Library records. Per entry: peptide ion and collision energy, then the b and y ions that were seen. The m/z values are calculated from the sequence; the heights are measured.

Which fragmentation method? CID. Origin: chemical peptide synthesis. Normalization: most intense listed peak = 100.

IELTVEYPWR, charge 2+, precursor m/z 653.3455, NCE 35
(243.1339,21) "b2"
(356.2180,7) "b3"
(361.1983,6) "y2"
(375.6821,3) "y5++"
(425.2163,10) "y6++"
(457.2657,12) "b4"
(458.2510,37) "y3"
(475.7402,4) "y7++"
(532.2822,21) "y8++"
(556.3341,24) "b5"
(596.8035,24) "y9++"
(621.3143,100) "y4"
(685.3767,19) "b6"
(750.3569,73) "y5"
(848.4400,24) "b7"
(849.4254,36) "y6"
(945.4928,3) "b8"
(950.4730,31) "y7"
(1063.5571,37) "y8"
(1131.5721,9) "b9"

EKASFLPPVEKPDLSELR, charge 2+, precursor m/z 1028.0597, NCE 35
(504.2776,1) "y4"
(613.8426,1) "b11++"
(617.3617,14) "y5"
(641.8537,3) "y11++"
(676.3665,9) "b6"
(690.3801,13) "y12++"
(746.9221,1) "y13++"
(773.4192,1) "b7"
(829.4414,10) "y7"
(863.9724,4) "y15++"
(899.4909,7) "y16++"
(957.5364,11) "y8"
(963.5384,5) "y17++"
(969.5404,2) "b9"
(1086.5790,4) "y9"
(1098.5830,3) "b10"
(1185.6473,2) "y10"
(1226.6780,3) "b11"
(1282.7002,8) "y11"
(1379.7529,100) "y12"
(1438.7577,6) "b13"
(1492.8369,6) "y13"
(1767.9164,2) "b16"

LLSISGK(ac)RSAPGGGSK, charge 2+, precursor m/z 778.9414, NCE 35
(227.1754,1) "b2"
(234.1448,1) "y2"
(291.1663,2) "y3"
(314.2074,5) "b3"
(348.1878,4) "y4"
(405.2092,5) "y5"
(449.2794,2) "b8++"
(492.7955,1) "b9++"
(502.2620,63) "y6"
(514.3235,2) "b5"
(522.2833,3) "y11++"
(528.3140,1) "b10++"
(565.7993,11) "y12++"
(571.3450,1) "b6"
(573.2991,11) "y7"
(576.8404,3) "b11++"
(605.3511,1) "b12++"
(622.3413,15) "y13++"
(633.8619,2) "b13++"
(660.3311,10) "y8"
(662.3726,1) "b14++"
(665.8573,50) "y14++"
(705.8886,4) "b15++"
(722.3994,10) "y15++"
(741.4505,3) "b7"
(816.4323,10) "y9"
(897.5516,15) "b8"
(984.5837,12) "b9"
(986.5378,5) "y10"
(1043.5592,19) "y11"
(1055.6207,100) "b10"
(1130.5913,32) "y12"
(1152.6736,3) "b11"
(1209.6949,6) "b12"
(1243.6753,3) "y13"
(1266.7164,6) "b13"
(1323.7379,6) "b14"
(1330.7074,11) "y14"
(1410.7699,9) "b15"

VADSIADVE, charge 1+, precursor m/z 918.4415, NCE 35
(433.1929,1) "y4"
(486.2558,9) "b5"
(546.2770,1) "y5"
(557.2930,6) "b6"
(672.3199,27) "b7"
(748.3359,1) "y7"
(771.3883,100) "b8"

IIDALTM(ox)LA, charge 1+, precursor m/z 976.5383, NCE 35
(413.2395,2) "b4"
(451.2221,6) "y4"
(526.3235,3) "b5"
(564.3062,3) "y5"
(627.3712,5) "b6"
(635.3433,3) "y6"
(750.3702,5) "y7"
(774.4066,48) "b7"
(887.4907,100) "b8"

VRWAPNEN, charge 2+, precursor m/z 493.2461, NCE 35
(256.1768,8) "b2"
(262.1034,5) "y2"
(376.1463,2) "y3"
(427.2194,32) "b7++"
(442.2561,6) "b3"
(473.1991,83) "y4"
(513.2932,100) "b4"
(544.2361,5) "y5"
(610.3460,3) "b5"
(724.3889,16) "b6"
(730.3155,15) "y6"
(853.4315,39) "b7"

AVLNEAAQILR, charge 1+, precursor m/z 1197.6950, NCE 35
(401.2871,4) "y3"
(527.2824,7) "b5"
(529.3456,8) "y4"
(598.3195,6) "b6"
(600.3828,9) "y5"
(669.3566,13) "b7"
(671.4199,100) "y6"
(797.4152,13) "b8"
(800.4625,9) "y7"
(910.4993,20) "b9"
(914.5054,9) "y8"
(1023.5833,6) "b10"
(1027.5895,12) "y9"
(1126.6578,3) "y10"

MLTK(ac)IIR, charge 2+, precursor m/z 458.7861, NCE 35
(175.1190,21) "y1"
(245.1318,16) "b2"
(258.6461,3) "b4++"
(286.2000,2) "y4++"
(288.2030,20) "y2"
(336.7238,23) "y5++"
(346.1795,12) "b3"
(371.7302,1) "b6++"
(393.2658,11) "y6++"
(401.2871,18) "y3"
(516.2850,4) "b4"
(571.3926,16) "y4"
(629.3691,12) "b5"
(672.4403,100) "y5"
(742.4532,14) "b6"
(785.5244,13) "y6"

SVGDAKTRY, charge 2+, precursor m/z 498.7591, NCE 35
(182.0812,1) "y1"
(187.1077,15) "b2"
(244.1292,4) "b3"
(284.1661,3) "y4++"
(319.6847,37) "y5++"
(330.1716,2) "b7++"
(338.1823,5) "y2"
(359.1561,7) "b4"
(377.1981,10) "y6++"
(405.7089,100) "y7++"
(408.2221,25) "b8++"
(430.1932,13) "b5"
(439.2299,36) "y3"
(455.2431,26) "y8++"
(558.2882,5) "b6"
(567.3250,33) "y4"
(638.3621,54) "y5"
(659.3359,3) "b7"
(753.3890,8) "y6"
(810.4105,78) "y7"
(815.4370,2) "b8"

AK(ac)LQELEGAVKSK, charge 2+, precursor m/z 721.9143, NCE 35
(234.1448,10) "y2"
(242.1499,30) "b2"
(355.2340,30) "b3"
(362.2398,18) "y3"
(363.2133,1) "b6++"
(427.7346,2) "b7++"
(461.3082,18) "y4"
(480.7717,2) "y9++"
(483.2926,7) "b4"
(532.3453,15) "y5"
(541.2980,7) "b10++"
(544.8010,2) "y10++"
(589.3668,67) "y6"
(601.3430,42) "y11++"
(605.3455,2) "b11++"
(612.3351,19) "b5"
(648.8615,8) "b12++"
(686.3958,24) "y12++"
(725.4192,1) "b6"
(831.4935,61) "y8"
(854.4618,23) "b7"
(911.4833,7) "b8"
(960.5360,60) "y9"
(982.5204,26) "b9"
(1081.5887,34) "b10"
(1088.5946,72) "y10"
(1201.6787,100) "y11"
(1209.6837,4) "b11"
(1296.7158,18) "b12"